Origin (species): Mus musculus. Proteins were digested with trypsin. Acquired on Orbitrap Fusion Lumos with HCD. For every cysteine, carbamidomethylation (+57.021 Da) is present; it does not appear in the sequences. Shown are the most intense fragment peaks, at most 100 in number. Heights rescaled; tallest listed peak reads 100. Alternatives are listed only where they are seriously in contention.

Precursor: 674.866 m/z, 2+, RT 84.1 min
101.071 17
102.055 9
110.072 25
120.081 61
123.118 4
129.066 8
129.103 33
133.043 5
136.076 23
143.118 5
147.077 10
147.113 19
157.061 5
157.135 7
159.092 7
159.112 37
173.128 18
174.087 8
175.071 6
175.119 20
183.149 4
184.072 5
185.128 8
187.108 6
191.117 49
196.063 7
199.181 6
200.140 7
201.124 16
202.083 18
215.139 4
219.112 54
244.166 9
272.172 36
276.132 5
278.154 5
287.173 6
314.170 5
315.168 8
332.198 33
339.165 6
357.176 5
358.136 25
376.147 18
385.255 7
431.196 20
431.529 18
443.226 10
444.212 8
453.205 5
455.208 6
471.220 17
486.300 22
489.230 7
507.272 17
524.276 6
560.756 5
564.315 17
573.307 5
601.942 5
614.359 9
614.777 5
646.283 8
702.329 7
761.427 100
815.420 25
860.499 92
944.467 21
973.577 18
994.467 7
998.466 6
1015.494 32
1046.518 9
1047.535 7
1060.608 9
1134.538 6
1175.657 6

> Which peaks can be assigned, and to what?
175.12 is y1; 272.17 is y2; 385.26 is y3; 486.30 is y4; 614.36 is y5; 761.43 is y6; 860.50 is y7; 973.58 is y8; 1060.61 is y9; 175.07 is b2; 376.15 is b4; 489.23 is b5; 157.06 is b2-H2O; 358.14 is b4-H2O; 471.22 is b5-H2O; 147.08 is a2; 315.17 is internal NSL; 101.07 is immonium Q; 120.08 is immonium F

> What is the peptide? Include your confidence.
SSNSLVFQTLPR
Conf.: 99%

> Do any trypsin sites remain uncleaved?
No.

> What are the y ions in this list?
y1, y2, y3, y4, y5, y6, y7, y8 and y9.